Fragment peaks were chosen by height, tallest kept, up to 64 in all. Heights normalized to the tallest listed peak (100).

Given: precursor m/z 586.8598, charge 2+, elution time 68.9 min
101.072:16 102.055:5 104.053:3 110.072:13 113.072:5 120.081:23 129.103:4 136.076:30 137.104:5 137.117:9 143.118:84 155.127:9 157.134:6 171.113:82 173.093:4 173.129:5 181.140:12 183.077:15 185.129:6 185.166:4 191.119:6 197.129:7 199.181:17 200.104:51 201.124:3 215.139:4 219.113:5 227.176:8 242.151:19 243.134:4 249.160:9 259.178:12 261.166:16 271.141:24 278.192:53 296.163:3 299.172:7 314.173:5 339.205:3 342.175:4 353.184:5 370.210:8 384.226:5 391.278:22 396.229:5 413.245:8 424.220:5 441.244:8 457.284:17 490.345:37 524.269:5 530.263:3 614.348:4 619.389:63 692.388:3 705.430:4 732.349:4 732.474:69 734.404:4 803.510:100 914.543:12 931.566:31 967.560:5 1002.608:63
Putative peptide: AVAQALEVIPR(+6.02)
P(correct): 99%
PTMs: a heavy SILAC label on R11
Molecular formula: C46[13C]6H91N15O15
Bonds covered: 9 of 10
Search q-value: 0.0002
Protein: T-complex protein 1 subunit gamma (CCT3, P49368)
Residues: 439-449
Taxon: Homo sapiens
Identified fragments: immonium Q at 101.072, immonium E at 102.055, a2 at 143.118, internal AL-CO at 157.134, b2 at 171.113, y1 at 181.140, internal AL at 185.129, internal AQ at 200.104, internal LE-CO at 215.139, b3 at 242.151, internal LE at 243.134, y2-NH3 at 261.166, internal AQA at 271.141, y2 at 278.192, internal ALE-H2O at 296.163, internal VAQ at 299.172, internal ALE at 314.173, b4-NH3 at 353.184, b4 at 370.210, internal AQAL at 384.226, y3 at 391.278, b5-NH3 at 424.220, b5 at 441.244, y8-H2O(2+) at 457.284, y4 at 490.345, y5 at 619.389, y6 at 732.474, y7 at 803.510, y8-NH3 at 914.543, y8 at 931.566, y9 at 1002.608

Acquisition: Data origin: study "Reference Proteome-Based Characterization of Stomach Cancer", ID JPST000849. The sample was sourced from Homo sapiens. Recorded for this sample: strain: SNU-16; material: cells; health: stomach cancer; fraction: fraction 6. Digestion: trypsin. The peptide ions were fragmented by HCD; the mass spectrometer was Q Exactive.